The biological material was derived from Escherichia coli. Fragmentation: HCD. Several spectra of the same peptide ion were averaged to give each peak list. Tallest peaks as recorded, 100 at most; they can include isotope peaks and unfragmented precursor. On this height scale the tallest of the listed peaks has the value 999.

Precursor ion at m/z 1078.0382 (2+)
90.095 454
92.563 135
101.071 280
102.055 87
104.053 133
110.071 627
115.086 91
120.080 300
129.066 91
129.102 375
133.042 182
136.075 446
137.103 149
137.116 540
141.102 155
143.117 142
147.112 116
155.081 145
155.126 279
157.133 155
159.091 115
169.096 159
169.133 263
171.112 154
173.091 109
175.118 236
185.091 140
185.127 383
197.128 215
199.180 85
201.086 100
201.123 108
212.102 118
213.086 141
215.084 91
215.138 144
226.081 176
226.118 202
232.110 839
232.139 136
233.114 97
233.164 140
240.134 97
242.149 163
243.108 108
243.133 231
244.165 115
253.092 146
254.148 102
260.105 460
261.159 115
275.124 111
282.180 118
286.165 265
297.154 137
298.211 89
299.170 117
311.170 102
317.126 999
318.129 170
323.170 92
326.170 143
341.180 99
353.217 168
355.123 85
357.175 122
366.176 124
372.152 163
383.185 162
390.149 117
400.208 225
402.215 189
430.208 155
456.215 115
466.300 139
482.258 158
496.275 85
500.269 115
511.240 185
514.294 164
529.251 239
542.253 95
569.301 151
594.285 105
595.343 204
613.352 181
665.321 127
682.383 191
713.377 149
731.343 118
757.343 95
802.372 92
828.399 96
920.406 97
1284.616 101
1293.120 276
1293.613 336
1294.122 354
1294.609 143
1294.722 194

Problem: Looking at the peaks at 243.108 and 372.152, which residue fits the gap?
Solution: Observed difference: 129.044. Matching residue: glutamate (E). Residue mass: 129.043.

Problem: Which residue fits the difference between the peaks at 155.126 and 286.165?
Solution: The peaks are 131.039 apart, matching methionine (M) with residue mass 131.040.

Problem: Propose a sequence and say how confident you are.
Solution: {"QNEQLVHHDIIDAIENMK[+8.0142]": 0.99}

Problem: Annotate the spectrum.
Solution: 101.071 a1, 102.055 imm. E, 104.053 imm. M, 110.071 imm. H, 137.116 y1-18, 155.126 y1, 226.081 b2-17, 243.108 b2, 286.165 y2, 355.123 b3-17, 372.152 b3, 383.185 y3-17, 400.208 y3, 511.240 y4-18, 529.251 y4, 542.253 b9-18^2, 713.377 y6, 828.399 y7

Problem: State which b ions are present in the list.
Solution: b2 and b3.

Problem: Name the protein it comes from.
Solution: ATP-dependent 6-phosphofructokinase isozyme 1 (pfkA, P0A796), residues 288 to 305.